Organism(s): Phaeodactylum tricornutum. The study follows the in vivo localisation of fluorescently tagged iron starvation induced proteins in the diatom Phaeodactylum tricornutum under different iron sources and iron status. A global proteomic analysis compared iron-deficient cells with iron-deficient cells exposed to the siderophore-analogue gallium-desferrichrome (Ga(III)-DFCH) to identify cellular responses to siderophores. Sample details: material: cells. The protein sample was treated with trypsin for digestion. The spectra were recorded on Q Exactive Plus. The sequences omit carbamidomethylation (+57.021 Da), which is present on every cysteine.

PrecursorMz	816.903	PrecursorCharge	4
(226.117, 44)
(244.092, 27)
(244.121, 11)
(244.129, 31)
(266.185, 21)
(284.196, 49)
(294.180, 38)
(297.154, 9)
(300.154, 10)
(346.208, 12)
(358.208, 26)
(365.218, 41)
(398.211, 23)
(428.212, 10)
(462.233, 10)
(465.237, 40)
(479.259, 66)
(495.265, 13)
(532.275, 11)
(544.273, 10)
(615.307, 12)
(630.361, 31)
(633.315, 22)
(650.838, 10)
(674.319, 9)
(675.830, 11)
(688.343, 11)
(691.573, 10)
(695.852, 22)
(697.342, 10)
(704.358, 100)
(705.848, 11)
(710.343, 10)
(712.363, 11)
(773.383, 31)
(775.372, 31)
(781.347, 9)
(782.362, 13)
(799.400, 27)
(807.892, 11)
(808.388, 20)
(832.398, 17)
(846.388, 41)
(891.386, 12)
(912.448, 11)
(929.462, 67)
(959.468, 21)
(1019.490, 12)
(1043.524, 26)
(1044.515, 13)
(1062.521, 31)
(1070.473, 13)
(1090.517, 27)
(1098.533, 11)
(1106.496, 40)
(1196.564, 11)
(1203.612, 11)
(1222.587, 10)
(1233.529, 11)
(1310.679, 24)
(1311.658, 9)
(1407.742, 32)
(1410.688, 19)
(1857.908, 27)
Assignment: LTTGTRPPVEDQDTSTSAPPVANPQATADKQA
Confidence in the match: 90%
Competing matches: none close
Formula: C136H222N40O53
Share of listed intensity explained: 50%
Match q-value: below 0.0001
Species: Phaeodactylum tricornutum
Marked peaks: internal ATA-H2O (226.117), internal ATA (244.129), internal PPV (294.180), internal PQA (297.154), y3 (346.208), internal APPV (365.218), y9²⁺ (465.237), internal PPVAN (479.259), y5 (532.275), y6-H2O (615.307), b6 (630.361), y6 (633.315), y14-NH3²⁺ (695.852), b13-NH3²⁺ (697.342), y7 (704.358), b13²⁺ (705.848), y9-NH3 (912.448), y9 (929.462), y10 (1043.524), y13 (1310.679), y14 (1407.742), b13 (1410.688), b18 (1857.908)